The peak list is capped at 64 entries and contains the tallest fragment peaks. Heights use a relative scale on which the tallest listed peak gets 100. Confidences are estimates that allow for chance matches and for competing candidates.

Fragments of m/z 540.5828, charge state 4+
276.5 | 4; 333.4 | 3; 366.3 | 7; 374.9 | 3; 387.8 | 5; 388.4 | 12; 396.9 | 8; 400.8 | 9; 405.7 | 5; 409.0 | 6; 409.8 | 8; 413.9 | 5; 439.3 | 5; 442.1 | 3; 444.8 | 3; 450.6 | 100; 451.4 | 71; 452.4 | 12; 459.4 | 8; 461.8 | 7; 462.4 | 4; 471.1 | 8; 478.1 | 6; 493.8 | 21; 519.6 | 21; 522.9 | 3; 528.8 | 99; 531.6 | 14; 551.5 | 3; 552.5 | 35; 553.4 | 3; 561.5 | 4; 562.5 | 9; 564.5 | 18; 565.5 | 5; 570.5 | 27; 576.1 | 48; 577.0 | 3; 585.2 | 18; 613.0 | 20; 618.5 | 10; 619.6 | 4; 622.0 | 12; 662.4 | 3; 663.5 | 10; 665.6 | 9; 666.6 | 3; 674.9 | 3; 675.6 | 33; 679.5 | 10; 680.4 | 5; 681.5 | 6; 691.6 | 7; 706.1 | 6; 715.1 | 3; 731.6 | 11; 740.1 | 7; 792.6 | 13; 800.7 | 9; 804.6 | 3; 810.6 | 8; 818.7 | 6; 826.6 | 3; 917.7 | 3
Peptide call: (tmtpro)-LEALSVK(tmtpro)EETK(tmtpro)
Posterior probability: 99%
Other possibilities: nothing close
Mods: a TMTpro tag on the N-terminus, a TMTpro tag on K7 and a TMTpro tag on K11
Formula: C78[13C]21H170N16[15N]6O29
Calculated mass: 2158.3031 Da
Precursor mass error: -0.5 ppm
Intensity explained: 40%
Bonds covered: 7 of 10
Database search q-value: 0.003
Protein match: Ran-specific GTPase-activating protein (RANBP1, P43487)
Taxon: Homo sapiens
Neutral mass: 2158.302 Da
Peaks accounted for: {"552.5": "y2", "681.5": "y3", "810.6": "y4", "622.0": "y5++", "715.1": "y7++", "618.5": "b3", "731.6": "b4", "818.7": "b5", "917.7": "b6", "459.4": "b6++", "675.6": "b7++", "740.1": "b8++", "804.6": "b9++", "663.5": "y3-H2O", "792.6": "y4-H2O", "613.0": "y5-H2O++", "800.7": "b5-H2O", "400.8": "b5-H2O++", "450.6": "b6-H2O++", "519.6": "a2", "553.4": "y2 13C", "619.6": "b3 13C"}

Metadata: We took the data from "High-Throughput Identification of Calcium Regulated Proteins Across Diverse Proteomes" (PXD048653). Sample: Homo sapiens. The sample: strain: HEK293T; material: cell lysate, soluble fraction after heating; treatment: thermal gradient 42-62 °C (PISA). The digest was prepared with trypsin. MS/MS on Orbitrap Eclipse, fragmentation by CID. The fragment scans are low resolution (about ±0.5 m/z).